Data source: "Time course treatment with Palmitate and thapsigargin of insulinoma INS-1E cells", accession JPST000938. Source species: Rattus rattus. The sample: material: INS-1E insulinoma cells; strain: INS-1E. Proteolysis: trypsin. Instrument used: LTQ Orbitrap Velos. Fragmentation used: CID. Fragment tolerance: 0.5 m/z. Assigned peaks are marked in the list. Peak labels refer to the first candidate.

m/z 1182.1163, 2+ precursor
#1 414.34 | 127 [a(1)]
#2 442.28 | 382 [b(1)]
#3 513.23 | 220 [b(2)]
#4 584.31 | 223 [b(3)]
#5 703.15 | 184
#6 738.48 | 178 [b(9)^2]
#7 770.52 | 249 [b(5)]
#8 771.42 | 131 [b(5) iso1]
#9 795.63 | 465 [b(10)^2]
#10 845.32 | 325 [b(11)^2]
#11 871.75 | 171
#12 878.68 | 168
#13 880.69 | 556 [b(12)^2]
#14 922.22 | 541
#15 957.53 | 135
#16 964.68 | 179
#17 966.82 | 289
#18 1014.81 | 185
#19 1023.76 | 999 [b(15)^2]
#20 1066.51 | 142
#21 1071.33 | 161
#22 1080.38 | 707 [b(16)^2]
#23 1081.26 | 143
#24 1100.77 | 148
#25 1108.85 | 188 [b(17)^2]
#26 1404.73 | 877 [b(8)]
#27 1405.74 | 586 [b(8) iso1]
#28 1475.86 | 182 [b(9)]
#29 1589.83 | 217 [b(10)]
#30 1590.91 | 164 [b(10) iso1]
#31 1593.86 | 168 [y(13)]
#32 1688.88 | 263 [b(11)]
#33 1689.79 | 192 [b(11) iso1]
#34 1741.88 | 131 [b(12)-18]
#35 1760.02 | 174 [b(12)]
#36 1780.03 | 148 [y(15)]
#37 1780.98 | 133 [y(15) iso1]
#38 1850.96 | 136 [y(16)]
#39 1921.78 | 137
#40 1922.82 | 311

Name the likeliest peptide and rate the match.
1) (+304.21)-HAAGESK(+304.21)DANVATANLGE (prob. 99%)

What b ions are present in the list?
b1, b2, b3, b5, b8, b9, b10, b11, b12, b15, b16 and b17.